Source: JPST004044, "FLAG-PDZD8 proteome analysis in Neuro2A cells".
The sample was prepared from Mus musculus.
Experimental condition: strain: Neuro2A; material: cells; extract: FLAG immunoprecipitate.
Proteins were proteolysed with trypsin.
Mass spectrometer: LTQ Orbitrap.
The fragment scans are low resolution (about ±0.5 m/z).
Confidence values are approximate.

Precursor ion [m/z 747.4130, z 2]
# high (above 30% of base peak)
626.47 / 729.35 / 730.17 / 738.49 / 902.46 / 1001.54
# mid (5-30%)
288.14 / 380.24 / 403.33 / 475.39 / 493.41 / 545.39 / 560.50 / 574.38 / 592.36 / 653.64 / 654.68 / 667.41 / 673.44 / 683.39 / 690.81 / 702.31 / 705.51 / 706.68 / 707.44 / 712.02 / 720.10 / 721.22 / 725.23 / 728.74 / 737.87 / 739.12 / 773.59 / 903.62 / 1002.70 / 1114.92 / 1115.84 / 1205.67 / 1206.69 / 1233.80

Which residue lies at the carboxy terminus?
Residue: lysine (K).

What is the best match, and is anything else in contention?
ELHLVEEVSTLPK (0.98)

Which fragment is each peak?
545.39 y5, 773.59 y7, 902.46 y8, 1001.54 y9, 626.47 y11++, 380.24 b3, 493.41 b4, 592.36 b5, 574.38 b5-H2O, 475.39 b8++ or b4-H2O, 738.49 precursor-H2O++, 903.62 y8 13C, 1002.70 y9 13C